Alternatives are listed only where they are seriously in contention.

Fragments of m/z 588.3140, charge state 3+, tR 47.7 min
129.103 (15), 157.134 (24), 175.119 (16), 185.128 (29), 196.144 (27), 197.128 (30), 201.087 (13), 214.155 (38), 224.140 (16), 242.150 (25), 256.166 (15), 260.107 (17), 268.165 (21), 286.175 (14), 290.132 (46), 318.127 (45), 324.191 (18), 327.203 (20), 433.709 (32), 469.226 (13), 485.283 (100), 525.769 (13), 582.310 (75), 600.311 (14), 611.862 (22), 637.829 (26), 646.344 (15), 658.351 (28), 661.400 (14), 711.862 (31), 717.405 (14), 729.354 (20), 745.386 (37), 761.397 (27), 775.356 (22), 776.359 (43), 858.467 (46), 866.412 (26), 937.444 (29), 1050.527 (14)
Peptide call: QLVMQLLAHEDPNVR, probability 99%
Modifications: none
Calculated monoisotopic mass: 1761.9196 Da
Matched intensity: 57%
Organism: Psylliodes chrysocephalus
Order taken from the database: Q1-L2, P12-V14
Fragment matches: 157.134 internal LA-CO; 175.119 y1; 185.128 internal LA; 214.155 a2; 224.140 b2-H2O; 242.150 b2; 260.107 internal MQ; 324.191 b3-NH3; 433.709 y7++; 469.226 y8++; 485.283 y4; 525.769 y9++; 582.310 b10++; 600.311 b5; 637.829 y11-NH3++; 646.344 y11++; 711.862 y12++; 729.354 y6; 761.397 y13++; 866.412 y7; 937.444 y8; 1050.527 y9

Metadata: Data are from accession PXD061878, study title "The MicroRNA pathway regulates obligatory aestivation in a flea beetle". Sample source (organism): Psylliodes chrysocephalus. Sample details: material: whole body, adult females (pool of 4). Digest: trypsin. Spectra from Q Exactive, fragmentation method HCD.